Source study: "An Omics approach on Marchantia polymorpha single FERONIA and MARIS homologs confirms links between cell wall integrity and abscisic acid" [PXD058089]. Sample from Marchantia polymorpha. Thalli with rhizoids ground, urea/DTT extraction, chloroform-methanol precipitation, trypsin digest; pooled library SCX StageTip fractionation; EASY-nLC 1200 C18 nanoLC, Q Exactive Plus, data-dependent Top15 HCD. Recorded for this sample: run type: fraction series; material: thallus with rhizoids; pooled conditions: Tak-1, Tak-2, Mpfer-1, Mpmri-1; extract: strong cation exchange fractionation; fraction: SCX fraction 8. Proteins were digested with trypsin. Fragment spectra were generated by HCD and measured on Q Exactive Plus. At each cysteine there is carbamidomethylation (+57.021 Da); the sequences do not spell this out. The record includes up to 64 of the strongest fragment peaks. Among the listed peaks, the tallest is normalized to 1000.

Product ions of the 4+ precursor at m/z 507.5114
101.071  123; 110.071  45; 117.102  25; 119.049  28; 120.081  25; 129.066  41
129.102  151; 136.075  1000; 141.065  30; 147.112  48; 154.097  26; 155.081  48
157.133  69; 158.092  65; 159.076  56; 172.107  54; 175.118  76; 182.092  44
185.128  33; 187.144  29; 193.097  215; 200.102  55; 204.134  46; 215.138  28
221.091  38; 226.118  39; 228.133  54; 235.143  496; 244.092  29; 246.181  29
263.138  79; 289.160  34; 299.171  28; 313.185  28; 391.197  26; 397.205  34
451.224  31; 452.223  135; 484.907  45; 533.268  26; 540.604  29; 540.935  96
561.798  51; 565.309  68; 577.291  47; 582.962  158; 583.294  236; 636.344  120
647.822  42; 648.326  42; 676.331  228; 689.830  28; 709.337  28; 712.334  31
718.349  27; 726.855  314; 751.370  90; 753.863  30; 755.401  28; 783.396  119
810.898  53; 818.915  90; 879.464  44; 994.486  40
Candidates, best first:
1. YVQALTGGDKDKDALYNR (99%)
Elemental formula: C88H139N25O30 | Precursor mass error: +2.2 ppm | Intensity explained: 69% | Cleavages seen: 15 of 17 | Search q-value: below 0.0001 | From protein: Peptidase S9 prolyl oligopeptidase catalytic domain-containing protein (Mp_1g25790, A0AAF6AUA0) | Species: Marchantia polymorpha | Neutral mass: 2026.016 Da
Ion assignments:
- 101.071: immonium Q
- 136.075: immonium Y
- 141.065: internal-TG-H2O
- 157.133: internal-AL-CO
- 158.092: y1-NH3
- 159.076: internal-TG
- 172.107: internal-QA-CO
- 175.118: y1
- 185.128: internal-AL
- 187.144: internal-LT-CO
- 200.102: internal-QA
- 215.138: internal-LT
- 228.133: internal-VQ
- 235.143: a2
- 263.138: b2
- 289.160: y2
- 299.171: internal-VQA
- 313.185: internal-QAL
- 391.197: b3
- 451.224: y12³⁺
- 452.223: y3
- 484.907: y13³⁺
- 561.798: y9²⁺
- 565.309: y4
- 636.344: y5
- 647.822: y11²⁺
- 648.326: y11²⁺ 13C
- 676.331: y12²⁺
- 726.855: y13²⁺
- 751.370: y6
- 783.396: y14²⁺
- 818.915: y15²⁺
- 879.464: y7
- 994.486: y8